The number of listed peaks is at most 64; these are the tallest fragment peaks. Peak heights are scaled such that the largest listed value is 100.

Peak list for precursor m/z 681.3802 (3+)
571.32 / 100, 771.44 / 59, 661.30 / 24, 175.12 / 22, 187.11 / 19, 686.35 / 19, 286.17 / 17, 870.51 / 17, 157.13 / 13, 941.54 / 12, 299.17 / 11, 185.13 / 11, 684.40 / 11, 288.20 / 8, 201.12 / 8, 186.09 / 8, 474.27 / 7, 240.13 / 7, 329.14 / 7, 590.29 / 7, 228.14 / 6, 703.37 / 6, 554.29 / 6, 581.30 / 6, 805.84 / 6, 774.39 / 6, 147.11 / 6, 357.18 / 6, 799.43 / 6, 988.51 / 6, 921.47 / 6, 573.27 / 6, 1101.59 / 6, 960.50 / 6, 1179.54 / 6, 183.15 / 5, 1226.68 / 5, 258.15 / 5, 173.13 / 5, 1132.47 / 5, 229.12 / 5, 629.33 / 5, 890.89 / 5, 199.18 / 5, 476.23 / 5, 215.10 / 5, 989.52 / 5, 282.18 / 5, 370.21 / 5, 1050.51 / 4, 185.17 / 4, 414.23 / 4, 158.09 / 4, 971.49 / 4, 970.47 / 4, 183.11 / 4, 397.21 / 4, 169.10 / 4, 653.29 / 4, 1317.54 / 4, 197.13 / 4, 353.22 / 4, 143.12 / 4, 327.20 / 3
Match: ALNAGYILN[Deamidated]GLAVSIPGLER, fairly confident
Mods: deamidation on N9
Calculated mass: 2041.1208 Da
Precursor mass error: -1.0 ppm
Cleavages seen: 14 of 19
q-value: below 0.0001
Identified fragments:
571.32 / 100 [y5], 771.44 / 59 [y7], 661.30 / 24 [?], 175.12 / 22 [y1], 187.11 / 19 [internal-VS], 686.35 / 19 [b7-NH3], 286.17 / 17 [y5²⁺], 870.51 / 17 [y8], 157.13 / 13 [a2], 941.54 / 12 [y9], 299.17 / 11 [b3], 185.13 / 11 [b2], 684.40 / 11 [y6], 288.20 / 8 [?], 201.12 / 8 [internal-SI], 186.09 / 8 [internal-NA], 474.27 / 7 [y4], 240.13 / 7 [internal-AVS-H2O], 329.14 / 7 [?], 590.29 / 7 [b6], 228.14 / 6 [internal-LN], 703.37 / 6 [b7], 554.29 / 6 [y5-NH3], 581.30 / 6 [?], 805.84 / 6 [?], 774.39 / 6 [?], 147.11 / 6 [?], 357.18 / 6 [internal-N[Deamidated]GLA], 799.43 / 6 [b8-NH3], 988.51 / 6 [b10], 921.47 / 6 [?], 573.27 / 6 [b6-NH3], 1101.59 / 6 [b11], 960.50 / 6 [?], 1179.54 / 6 [?], 183.15 / 5 [?], 1226.68 / 5 [y12], 258.15 / 5 [internal-AVS], 173.13 / 5 [internal-SI-CO], 1132.47 / 5 [?], 229.12 / 5 [internal-LN[Deamidated]], 629.33 / 5 [?], 890.89 / 5 [?], 199.18 / 5 [?], 476.23 / 5 [?], 215.10 / 5 [?], 989.52 / 5 [?], 282.18 / 5 [?], 370.21 / 5 [b4], 1050.51 / 4 [?], 185.17 / 4 [?], 414.23 / 4 [?], 158.09 / 4 [y1-NH3], 971.49 / 4 [b10-NH3], 970.47 / 4 [?], 183.11 / 4 [internal-SI-H2O], 397.21 / 4 [internal-PGLE], 169.10 / 4 [internal-VS-H2O], 653.29 / 4 [?], 1317.54 / 4 [?], 197.13 / 4 [?], 353.22 / 4 [?], 143.12 / 4 [?], 327.20 / 3 [?]

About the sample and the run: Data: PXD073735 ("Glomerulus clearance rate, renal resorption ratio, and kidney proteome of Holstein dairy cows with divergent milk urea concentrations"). Species: Bos taurus. Experimental condition: strain: German Holstein; material: kidney cortex and medulla; medium: total mixed ration, 15% crude protein. The peptides come from proteins digested with trypsin. The mass spectrometer used for acquisition was Q Exactive HF.